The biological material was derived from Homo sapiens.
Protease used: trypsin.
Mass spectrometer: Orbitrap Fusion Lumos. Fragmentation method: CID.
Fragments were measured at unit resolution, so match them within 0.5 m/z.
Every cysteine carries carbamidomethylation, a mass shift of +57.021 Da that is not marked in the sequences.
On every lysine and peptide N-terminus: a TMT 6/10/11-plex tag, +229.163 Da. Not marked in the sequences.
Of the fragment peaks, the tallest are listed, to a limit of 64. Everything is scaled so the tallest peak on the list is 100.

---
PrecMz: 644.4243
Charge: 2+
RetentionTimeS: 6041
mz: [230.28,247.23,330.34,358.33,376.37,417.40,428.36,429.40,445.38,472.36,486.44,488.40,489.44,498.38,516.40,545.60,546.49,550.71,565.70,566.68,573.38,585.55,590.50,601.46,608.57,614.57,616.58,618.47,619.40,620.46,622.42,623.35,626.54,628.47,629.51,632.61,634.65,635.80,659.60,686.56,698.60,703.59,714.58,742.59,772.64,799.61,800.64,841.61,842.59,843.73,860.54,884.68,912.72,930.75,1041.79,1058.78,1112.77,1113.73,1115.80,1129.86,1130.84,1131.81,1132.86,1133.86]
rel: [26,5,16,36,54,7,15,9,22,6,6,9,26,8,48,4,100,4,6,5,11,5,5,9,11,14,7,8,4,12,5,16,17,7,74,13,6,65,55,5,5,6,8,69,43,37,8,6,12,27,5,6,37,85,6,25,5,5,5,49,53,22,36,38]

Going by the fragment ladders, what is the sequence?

At charge 2+, a precursor m/z of 644.4243 gives a neutral mass of 1286.834 Da.

The y ions, taken from the C-terminus, build up from water plus a proton (19.018):
y1 376.37: +357.35 = K(+229.16)
y2 489.44: +113.07 = L/I
y3 546.49: +57.05 = G
y4 659.60: +113.11 = L/I
y5 772.64: +113.04 = L/I
y6 843.73: +71.09 = A
y7 930.75: +87.02 = S
What is left from the last y ion to MH+: 357.09 = Q with the terminal +229.16

The b ladder begins at 1.007 (a proton) and is read from the N-terminus:
b1 358.33: +357.32 = Q with the terminal +229.16
b2 445.38: +87.05 = S
b3 516.40: +71.02 = A
b4 629.51: +113.11 = L/I
b5 742.59: +113.08 = L/I
b6 799.61: +57.02 = G
b7 912.72: +113.11 = L/I
Subtract the last b ion from the whole peptide (MH+, less water): 357.11 = K(+229.16)

Match = QSALLGLK, mass (calc.) = 1286.833 Da. Note that the steps do not separate L from I.

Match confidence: almost certain
Ion assignments:
330.34  a1
358.33  b1
376.37  y1
417.40  a2
428.36  b2-17
445.38  b2
472.36  y2-17
488.40  a3
489.44  y2
498.38  b3-18
516.40  b3
546.49  y3
601.46  a4
629.51  b4
635.80  precursor-18(2+)
659.60  y4
714.58  a5
742.59  b5
772.64  y5
799.61  b6
800.64  b6 M+1
843.73  y6
884.68  a7
912.72  b7
930.75  y7